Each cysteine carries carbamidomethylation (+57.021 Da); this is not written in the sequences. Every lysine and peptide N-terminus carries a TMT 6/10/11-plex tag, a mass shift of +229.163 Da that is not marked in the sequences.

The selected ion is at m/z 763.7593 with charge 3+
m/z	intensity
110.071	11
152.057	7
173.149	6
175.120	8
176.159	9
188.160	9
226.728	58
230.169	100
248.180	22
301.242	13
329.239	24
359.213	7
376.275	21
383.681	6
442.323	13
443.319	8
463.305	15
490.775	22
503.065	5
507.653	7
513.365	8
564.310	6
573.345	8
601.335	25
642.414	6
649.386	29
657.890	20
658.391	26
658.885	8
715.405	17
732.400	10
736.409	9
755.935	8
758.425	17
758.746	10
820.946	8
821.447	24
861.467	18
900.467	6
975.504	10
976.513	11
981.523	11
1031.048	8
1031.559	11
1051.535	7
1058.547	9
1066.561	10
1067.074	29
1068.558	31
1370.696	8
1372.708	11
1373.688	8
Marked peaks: 376.28 = y1 +K | 463.31 = y2 +S | 649.39 = y3 +W | 861.47 = y5 +PD | 975.50 = y6 +N | 329.24 = b1 +V | 442.32 = b2 +L | 513.37 = b3 +A | 642.41 = b4 +E | 657.89 = b8 2+ | 820.95 = b11 2+ +NPD | 715.41 = y8-H2O 2+ | 301.24 = a1 | 230.17 = tag ion | 443.32 = b2 isotope | 658.39 = b8 2+ isotope | 658.89 = b8 2+ 2nd isotope | 976.51 = y6 isotope
Possible identities:
  VLAEAEKDNPDWSK, 99%
Modified residues: only the fixed ones
Formula: C94[13C]12H168N21[15N]3O31
Bond coverage: 9 of 13
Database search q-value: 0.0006
Precursor neutral mass: 2288.256 Da
Residues the ladder does not order: A5-D8, P10-D11

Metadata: The sample comes from Arabidopsis thaliana. Conditions of this sample: material: whole seedlings. The protease used was trypsin. The fragmentation method was HCD, and the measurements were made on Q Exactive.